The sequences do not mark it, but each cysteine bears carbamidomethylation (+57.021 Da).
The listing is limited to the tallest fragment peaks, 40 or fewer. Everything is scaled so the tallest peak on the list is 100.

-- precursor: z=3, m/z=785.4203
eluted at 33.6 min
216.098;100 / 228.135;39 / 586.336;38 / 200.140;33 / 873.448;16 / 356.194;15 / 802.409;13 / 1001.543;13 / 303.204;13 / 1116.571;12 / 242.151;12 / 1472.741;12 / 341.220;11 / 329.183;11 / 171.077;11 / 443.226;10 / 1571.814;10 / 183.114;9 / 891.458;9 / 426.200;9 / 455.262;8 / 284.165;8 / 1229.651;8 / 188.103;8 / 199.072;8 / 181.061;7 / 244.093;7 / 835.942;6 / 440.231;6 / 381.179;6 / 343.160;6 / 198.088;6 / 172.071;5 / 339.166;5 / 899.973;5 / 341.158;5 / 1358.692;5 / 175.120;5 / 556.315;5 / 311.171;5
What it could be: {"TNINIQVVNELDKASEPWGVK": 0.99}
Mass error: +4.8 ppm
Matched intensity: 88%
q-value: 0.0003
Taxon: Nitrospira moscoviensis
Measured neutral mass: 2353.239 Da
What each peak is: 216.098 [b2], 228.135 [internal-NI], 586.336 [y5], 200.140 [internal-KA], 873.448 [y8], 356.194 [internal-NIQ], 802.409 [y7], 1001.543 [y9], 303.204 [y3], 1116.571 [y10], 242.151 [internal-IQ], 1472.741 [y13], 341.220 [internal-INI], 329.183 [b3], 443.226 [b4], 1571.814 [y14], 891.458 [y16-NH3++], 426.200 [b4-NH3], 455.262 [internal-NINI], 1229.651 [y11], 188.103 [a2], 199.072 [b2-NH3], 244.093 [internal-NE], 835.942 [y15++], 440.231 [internal-PWGV], 343.160 [internal-VNE], 198.088 [b2-H2O], 899.973 [y16++], 1358.692 [y12], 556.315 [b5], 311.171 [b3-H2O]

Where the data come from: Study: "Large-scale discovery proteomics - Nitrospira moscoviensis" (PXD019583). Origin (species): Nitrospira moscoviensis. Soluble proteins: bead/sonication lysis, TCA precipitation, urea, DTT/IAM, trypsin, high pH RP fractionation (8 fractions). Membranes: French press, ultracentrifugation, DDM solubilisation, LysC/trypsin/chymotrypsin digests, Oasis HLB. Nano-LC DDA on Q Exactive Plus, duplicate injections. Sample details: strain: M-1; genome: NZ_CP011801.1; material: cells; medium: NOB mineral salts medium with nitrite; setting: membrane bioreactor, steady state; extract: membrane protein fraction (DDM solubilised). Proteolytic enzyme: trypsin.